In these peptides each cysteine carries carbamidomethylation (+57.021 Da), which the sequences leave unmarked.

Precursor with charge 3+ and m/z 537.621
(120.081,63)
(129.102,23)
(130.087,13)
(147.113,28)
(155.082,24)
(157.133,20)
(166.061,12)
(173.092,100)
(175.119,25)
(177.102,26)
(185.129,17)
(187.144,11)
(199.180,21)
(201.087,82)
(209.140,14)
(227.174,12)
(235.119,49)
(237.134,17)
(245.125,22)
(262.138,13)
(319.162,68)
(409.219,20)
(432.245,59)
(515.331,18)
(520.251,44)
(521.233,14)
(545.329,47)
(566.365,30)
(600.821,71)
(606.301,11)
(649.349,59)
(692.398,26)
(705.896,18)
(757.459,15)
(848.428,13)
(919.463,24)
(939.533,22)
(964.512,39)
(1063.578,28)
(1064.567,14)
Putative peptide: AELPHVSNAFLIGDK
Confidence: 99%
Mods: none | Chemical formula: C73H115N19O22 | Monoisotopic mass: 1609.8464 Da | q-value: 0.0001 | Observed mass: 1609.841 Da
Ion assignments: {"120.081": "imm. F", "129.102": "y1-H2O", "130.087": "y1-NH3", "147.113": "y1", "173.092": "a2", "199.180": "internal-LI-CO", "201.087": "b2", "209.140": "internal-HV-CO", "227.174": "internal-LI", "235.119": "internal-PH", "237.134": "internal-HV", "262.138": "y2", "319.162": "y3", "432.245": "y4", "545.329": "y5", "600.821": "y11++", "606.301": "internal-PHVSNA", "649.349": "y12++", "692.398": "y6", "705.896": "y13++", "848.428": "b8", "919.463": "b9", "964.512": "y9", "1063.578": "y10"}

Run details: The sample originates from Psylliodes chrysocephalus. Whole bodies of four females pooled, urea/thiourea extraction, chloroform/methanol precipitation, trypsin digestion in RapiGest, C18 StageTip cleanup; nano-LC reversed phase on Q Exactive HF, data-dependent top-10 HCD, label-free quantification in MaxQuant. Sample details: material: whole body, adult females (pool of 4). Digestion of the proteins employed trypsin. These are HCD spectra.